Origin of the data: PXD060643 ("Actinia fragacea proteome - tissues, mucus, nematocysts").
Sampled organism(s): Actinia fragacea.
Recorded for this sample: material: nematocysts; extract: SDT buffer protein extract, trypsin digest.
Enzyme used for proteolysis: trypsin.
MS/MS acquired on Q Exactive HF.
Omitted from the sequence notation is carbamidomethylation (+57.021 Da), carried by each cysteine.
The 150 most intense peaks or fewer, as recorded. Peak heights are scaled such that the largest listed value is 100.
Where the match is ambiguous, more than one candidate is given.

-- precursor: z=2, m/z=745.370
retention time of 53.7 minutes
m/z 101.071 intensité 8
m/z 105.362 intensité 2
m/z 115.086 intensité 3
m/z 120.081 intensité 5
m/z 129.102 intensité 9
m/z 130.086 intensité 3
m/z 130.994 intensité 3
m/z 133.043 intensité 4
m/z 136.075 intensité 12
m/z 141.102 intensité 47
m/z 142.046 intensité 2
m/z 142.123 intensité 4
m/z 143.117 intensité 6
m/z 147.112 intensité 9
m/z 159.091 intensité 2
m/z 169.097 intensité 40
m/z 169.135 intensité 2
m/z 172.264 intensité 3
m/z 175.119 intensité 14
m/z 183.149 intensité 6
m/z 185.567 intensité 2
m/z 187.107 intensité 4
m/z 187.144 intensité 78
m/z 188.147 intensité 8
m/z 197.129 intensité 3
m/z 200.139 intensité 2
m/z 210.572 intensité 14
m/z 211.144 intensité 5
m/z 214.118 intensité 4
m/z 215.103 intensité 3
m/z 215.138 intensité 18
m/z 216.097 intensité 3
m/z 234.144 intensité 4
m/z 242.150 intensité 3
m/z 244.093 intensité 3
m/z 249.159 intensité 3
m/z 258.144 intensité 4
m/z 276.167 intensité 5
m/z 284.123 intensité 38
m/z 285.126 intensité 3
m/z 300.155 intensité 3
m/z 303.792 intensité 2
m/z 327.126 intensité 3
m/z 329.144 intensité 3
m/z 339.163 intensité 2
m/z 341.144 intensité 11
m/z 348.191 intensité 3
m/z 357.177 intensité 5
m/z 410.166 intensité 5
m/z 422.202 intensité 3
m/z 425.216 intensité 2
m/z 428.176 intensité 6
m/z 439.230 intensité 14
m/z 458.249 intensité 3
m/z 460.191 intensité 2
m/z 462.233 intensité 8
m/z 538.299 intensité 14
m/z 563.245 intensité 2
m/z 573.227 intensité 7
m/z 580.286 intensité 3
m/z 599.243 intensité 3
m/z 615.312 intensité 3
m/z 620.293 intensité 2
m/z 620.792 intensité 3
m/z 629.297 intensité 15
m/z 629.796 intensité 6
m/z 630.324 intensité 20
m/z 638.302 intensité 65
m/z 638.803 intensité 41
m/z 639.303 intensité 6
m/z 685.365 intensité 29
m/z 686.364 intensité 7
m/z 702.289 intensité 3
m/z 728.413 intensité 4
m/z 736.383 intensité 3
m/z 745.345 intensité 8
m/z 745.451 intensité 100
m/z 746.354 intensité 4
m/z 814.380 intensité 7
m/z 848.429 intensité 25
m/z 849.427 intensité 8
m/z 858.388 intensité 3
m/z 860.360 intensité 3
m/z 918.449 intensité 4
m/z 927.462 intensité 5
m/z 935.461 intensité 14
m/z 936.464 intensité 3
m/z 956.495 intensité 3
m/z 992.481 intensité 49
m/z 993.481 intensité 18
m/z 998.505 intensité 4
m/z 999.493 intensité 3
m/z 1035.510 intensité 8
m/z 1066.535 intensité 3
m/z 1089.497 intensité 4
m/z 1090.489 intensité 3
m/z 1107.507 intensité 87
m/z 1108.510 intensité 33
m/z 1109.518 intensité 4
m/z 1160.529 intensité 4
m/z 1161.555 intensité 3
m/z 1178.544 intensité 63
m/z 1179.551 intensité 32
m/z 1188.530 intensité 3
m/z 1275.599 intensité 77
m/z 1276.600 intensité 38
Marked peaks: imm. F 120.08, imm. Y 136.08, int PA-CO 141.10, int PA 169.10, y1+ 175.12, int IP-CO 183.15, a2+ 187.14, a2+ 13C 188.15, b2-H2O+ 197.13, int IP 211.14, b2+ 215.14, int ADG 244.09, y2+ 276.17, int PAD 284.12, int PAD 13C 285.13, int PADG 341.14, y3-NH3+ 422.20, int PADGS 428.18, y3+ 439.23, y4+ 538.30, y11-H2O++ 629.30, y11-H2O++ 13C 629.80, y11++ 638.30, y11++ 13C 638.80, y11++ 13C2 639.30, y5+ 685.37, y5+ 13C 686.36, y6+ 848.43, y6+ 13C 849.43, y7+ 935.46, y7+ 13C 936.46, y8+ 992.48, y8+ 13C 993.48, y9-H2O+ 1089.50, y9+ 1107.51, y9+ 13C 1108.51, y9+ 13C2 1109.52, y10-H2O+ 1160.53, y10+ 1178.54, y10+ 13C 1179.55, y11+ 1275.60, y11+ 13C 1276.60
Leading candidate: TIPADGSYFVYTR (prob. 99%)
Elemental formula: C69H100N16O21
Theoretical neutral mass: 1488.7249 Da
Explained intensity: 73%
Backbone bonds with an ion: 11 of 12
Protein: Retinal dehydrogenase 1-like (LOC116308659, A0A6P8J5M4)